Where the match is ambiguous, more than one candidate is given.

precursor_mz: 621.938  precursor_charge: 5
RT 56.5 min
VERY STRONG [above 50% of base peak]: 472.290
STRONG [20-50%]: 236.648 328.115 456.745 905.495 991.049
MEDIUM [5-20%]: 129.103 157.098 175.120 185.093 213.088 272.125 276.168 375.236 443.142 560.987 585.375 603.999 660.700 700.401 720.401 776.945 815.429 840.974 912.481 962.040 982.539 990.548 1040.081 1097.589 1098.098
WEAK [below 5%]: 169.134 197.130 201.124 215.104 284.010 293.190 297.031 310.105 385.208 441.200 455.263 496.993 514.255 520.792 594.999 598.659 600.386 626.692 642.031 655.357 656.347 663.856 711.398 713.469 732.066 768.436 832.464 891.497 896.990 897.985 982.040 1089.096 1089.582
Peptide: KLLETKPEYHSLLQELGVDPDDLPVTR
Confidence: confident, 99%
Modifications: none
Matched intensity: 91%
From protein: KICSTOR complex protein ITFG2 (ITFG2, Q969R8)
Residues: 396-422
Interpreted peaks: y1 = 175.120; y2 = 276.168; y3 = 375.236; y4 = 472.290; y4^2 = 236.648; y5 = 585.375; y5^2 = 293.190; y6 = 700.401; y7 = 815.429; y8 = 912.481; y8^2 = 456.745; y9^2 = 514.255; b11^2 = 663.856; b12^2 = 720.401; b13^2 = 776.945; b14^2 = 840.974; b14^3 = 560.987; b15^2 = 905.495; b15^3 = 603.999; b16^2 = 962.040; b17^2 = 990.548; b17^3 = 660.700; b18^2 = 1040.081; b19^2 = 1097.589; b19^3 = 732.066; y4-NH3 = 455.263; b3-H2O^2 = 169.134; b12-H2O^2 = 711.398; b13-NH3^2 = 768.436; b14-NH3^2 = 832.464; b17-NH3^2 = 982.040; int(GV-CO) = 129.103; int(GV) = 157.098; int(DP-CO) = 185.093; int(PV) = 197.130; int(SL) = 201.124; int(DP) = 213.088; int(VD) = 215.104; int(GVD) = 272.125; int(DPD) = 328.115; int(LGVD) = 385.208; int(PDDL) = 441.200; int(DPDD) = 443.142; b17-NH3^2 iso1 = 982.539; b17^2 iso1 = 991.049; b19^2 iso1 = 1098.098

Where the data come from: The sample analysed here came from Homo sapiens. Which fragmentation method? HCD.